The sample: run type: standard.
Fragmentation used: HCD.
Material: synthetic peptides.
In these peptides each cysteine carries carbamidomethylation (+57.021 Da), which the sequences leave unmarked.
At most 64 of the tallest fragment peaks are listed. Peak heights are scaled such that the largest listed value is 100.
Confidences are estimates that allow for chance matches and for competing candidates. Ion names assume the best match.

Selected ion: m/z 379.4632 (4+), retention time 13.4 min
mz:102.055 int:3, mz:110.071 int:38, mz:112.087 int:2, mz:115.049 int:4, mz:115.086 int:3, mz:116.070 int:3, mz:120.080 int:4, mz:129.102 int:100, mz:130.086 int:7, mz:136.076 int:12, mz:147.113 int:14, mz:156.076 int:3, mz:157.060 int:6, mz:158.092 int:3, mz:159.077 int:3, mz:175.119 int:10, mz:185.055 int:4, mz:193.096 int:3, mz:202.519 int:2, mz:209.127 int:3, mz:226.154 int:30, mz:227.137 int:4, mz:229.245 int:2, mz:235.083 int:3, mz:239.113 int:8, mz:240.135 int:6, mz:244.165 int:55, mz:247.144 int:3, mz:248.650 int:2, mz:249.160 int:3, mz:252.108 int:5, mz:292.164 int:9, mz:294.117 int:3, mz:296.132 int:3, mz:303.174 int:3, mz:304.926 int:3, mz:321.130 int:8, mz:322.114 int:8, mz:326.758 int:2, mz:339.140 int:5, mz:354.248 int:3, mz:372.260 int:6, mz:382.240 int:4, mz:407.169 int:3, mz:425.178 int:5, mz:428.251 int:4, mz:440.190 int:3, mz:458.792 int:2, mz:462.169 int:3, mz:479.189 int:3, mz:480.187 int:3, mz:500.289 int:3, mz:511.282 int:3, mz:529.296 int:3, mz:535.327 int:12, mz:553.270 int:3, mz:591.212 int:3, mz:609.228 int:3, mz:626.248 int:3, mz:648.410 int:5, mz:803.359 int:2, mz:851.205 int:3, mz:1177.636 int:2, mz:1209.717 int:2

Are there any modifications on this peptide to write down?
No modification to report.

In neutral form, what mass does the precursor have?
The value is 1513.824 Da, the product of (m/z − 1.00728) and 4.

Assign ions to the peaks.
m/z 147.113: y1
m/z 244.165: y2
m/z 372.260: y3
m/z 535.327: y4
m/z 648.410: y5
m/z 553.270: b5
m/z 129.102: y1-H2O
m/z 130.086: y1-NH3
m/z 226.154: y2-H2O
m/z 227.137: y2-NH3
m/z 354.248: y3-H2O
m/z 296.132: int. HTG
m/z 321.130: int. SNH-H2O
m/z 339.140: int. SNH
m/z 425.178: int. HTGE
m/z 428.251: int. GEKL
m/z 440.190: int. SNHT
m/z 102.055: imm. E
m/z 110.071: imm. H
m/z 136.076: imm. Y

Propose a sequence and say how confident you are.
LSNHTGEKLYKPK
Conf.: almost certain